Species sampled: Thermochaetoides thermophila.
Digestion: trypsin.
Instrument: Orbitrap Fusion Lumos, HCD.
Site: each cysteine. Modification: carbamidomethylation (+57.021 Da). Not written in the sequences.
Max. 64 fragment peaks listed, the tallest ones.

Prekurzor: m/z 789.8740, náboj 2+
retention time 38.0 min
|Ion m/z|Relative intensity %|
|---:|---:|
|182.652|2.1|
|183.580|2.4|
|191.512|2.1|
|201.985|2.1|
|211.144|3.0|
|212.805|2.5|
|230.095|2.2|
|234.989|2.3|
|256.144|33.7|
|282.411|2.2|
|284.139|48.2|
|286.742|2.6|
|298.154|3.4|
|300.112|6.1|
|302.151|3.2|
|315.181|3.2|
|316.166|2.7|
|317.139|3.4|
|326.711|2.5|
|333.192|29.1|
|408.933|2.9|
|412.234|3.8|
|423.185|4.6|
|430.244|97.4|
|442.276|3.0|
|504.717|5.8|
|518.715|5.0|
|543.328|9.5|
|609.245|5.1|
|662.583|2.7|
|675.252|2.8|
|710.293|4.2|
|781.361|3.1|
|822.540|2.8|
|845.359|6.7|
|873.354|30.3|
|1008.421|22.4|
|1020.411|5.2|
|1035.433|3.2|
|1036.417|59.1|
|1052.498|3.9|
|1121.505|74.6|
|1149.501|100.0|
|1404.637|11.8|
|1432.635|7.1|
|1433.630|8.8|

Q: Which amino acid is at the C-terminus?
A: Lysine, K.

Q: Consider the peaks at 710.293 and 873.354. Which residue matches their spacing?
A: With a residue mass of 163.063, tyrosine (Y) matches the gap of 163.061.

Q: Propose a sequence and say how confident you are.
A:
1. CRYETYYLPWK (near certain)

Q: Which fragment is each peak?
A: 333.192 (y2) | 430.244 (y3) | 543.328 (y4) | 317.139 (b2) | 609.245 (b4) | 710.293 (b5) | 873.354 (b6) | 1036.417 (b7) | 518.715 (b7++) | 1149.501 (b8) | 1432.635 (b10) | 315.181 (y2-H2O) | 316.166 (y2-NH3) | 412.234 (y3-H2O) | 300.112 (b2-NH3) | 845.359 (a6) | 1008.421 (a7) | 1121.505 (a8) | 1404.637 (a10) | 781.361 (precursor-NH3++) | 211.144 (internal-LP) | 256.144 (internal-PW-CO) | 284.139 (internal-PW) | 1433.630 (b10 iso1)

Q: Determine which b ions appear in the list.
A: b2, b4, b5, b6, b7, b8 and b10.

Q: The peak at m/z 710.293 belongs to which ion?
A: The signal at m/z 710.293 corresponds to b5, namely the first 5 residues (CRYET), charge 1+.

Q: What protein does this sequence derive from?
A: NADH dehydrogenase [ubiquinone] 1 beta subcomplex subunit 7 (CTHT_0042030, G0SAE9, Chaetomium thermophilum), residues 40 to 50.